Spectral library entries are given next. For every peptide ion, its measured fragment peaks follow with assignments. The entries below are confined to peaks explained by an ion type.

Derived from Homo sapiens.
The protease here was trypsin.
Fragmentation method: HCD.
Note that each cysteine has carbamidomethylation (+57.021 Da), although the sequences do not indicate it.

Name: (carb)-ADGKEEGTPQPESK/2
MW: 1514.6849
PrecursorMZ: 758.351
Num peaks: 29
129.102 40 y1-H2O
147.113 8 y1
186.124 19 internal GK
199.108 5 internal TP
216.135 6 y2-H2O
226.119 15 internal PQ
227.103 11 internal PE
230.078 7 b2
234.145 37 y2
301.151 6 internal DGK
314.135 8 internal PES
345.177 7 y3-H2O
363.186 5 y3
442.229 10 y4-H2O
452.214 4 internal PQPE
460.240 100 y4
544.236 6 b5
571.273 5 y5-NH3
615.307 6 y11++
643.816 6 y12++
685.352 40 y6
701.331 5 y13++
786.396 5 y7
843.422 18 y8
954.452 6 y9-H2O
972.464 18 y9
1038.446 5 b10-H2O
1083.496 9 y10-H2O
1101.507 19 y10
Probability correct: 99%

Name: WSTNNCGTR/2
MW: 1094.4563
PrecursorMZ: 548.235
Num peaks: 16
159.092 100 Imm-W
175.120 19 y1
246.123 7 a2
274.119 6 b2
333.189 13 y3
357.155 3 b3-H2O
493.219 14 y4
590.235 3 y5-NH3
607.262 18 y5
704.274 7 y6-NH3
721.303 25 y6
805.320 2 y7-NH3
822.352 47 y7
891.379 3 y8-H2O
892.365 7 y8-NH3
909.384 63 y8
Probability correct: 99%

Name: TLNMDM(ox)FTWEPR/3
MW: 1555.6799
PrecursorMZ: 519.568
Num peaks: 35
120.081 32 Imm-F
159.092 11 Imm-W
175.119 11 y1
187.144 100 a2
215.139 18 b2
218.096 9 internal NM-CO
228.134 2 internal LN
246.090 8 internal NM
255.145 13 y2-NH3
260.138 3 internal TW-CO
263.070 6 internal DM(ox)
272.172 83 y2
285.637 4 y4-NH3++
288.132 4 internal TW
294.149 4 y4++
329.183 6 b3
361.117 8 internal NMD
383.203 4 y3-H2O
394.108 4 internal MDM(ox)
401.215 19 y3
508.153 5 internal NMDM(ox)
575.255 7 b5
587.294 79 y4
670.330 2 y5-H2O
688.341 34 y5
704.280 3 b6-H2O
705.265 3 b6-NH3
722.289 6 b6
817.399 9 y6-H2O
835.411 15 y6
964.432 3 y7-H2O
982.450 2 y7
1033.474 6 y8-CH4SO
1079.473 5 y8-H2O
1097.477 4 y8
Probability correct: 99%

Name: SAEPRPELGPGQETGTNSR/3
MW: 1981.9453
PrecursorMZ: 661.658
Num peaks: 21
101.072 30 Imm-Q
102.056 68 Imm-E
131.082 70 a2
159.077 63 b2
175.120 41 y1
283.142 13 internal PGQ
288.119 16 b3
515.232 30 y10-NH3++
523.746 43 y10++
534.264 65 y5
635.311 95 y6
650.363 16 internal PRPELG
655.648 32 parent-H2O+++
764.355 70 y7
767.369 35 b7
839.910 31 y16-NH3++
848.421 75 y16++
880.444 32 b8
892.411 14 y8
912.946 17 y17++
937.480 100 b9
Probability correct: 99%